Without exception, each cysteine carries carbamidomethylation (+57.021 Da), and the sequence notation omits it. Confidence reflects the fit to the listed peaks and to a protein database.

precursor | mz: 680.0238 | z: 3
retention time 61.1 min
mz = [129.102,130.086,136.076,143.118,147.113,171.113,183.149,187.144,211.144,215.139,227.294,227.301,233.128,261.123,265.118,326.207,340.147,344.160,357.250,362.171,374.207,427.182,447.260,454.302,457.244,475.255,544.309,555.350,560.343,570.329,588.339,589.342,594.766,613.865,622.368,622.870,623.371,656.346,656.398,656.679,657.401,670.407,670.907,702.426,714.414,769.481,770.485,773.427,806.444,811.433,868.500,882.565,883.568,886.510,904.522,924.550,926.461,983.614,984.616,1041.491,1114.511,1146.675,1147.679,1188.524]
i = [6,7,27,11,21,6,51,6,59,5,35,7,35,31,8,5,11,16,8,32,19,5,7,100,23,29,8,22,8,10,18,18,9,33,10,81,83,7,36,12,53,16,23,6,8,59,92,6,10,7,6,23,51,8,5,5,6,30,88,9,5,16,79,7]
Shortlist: not identified
Observed mass: 2037.050 Da

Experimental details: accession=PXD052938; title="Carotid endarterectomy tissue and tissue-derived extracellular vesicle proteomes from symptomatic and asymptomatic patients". Sample: Homo sapiens. Protein cleavage by trypsin. For these measurements the instrument was Orbitrap Exploris 480 and fragmentation was done by HCD.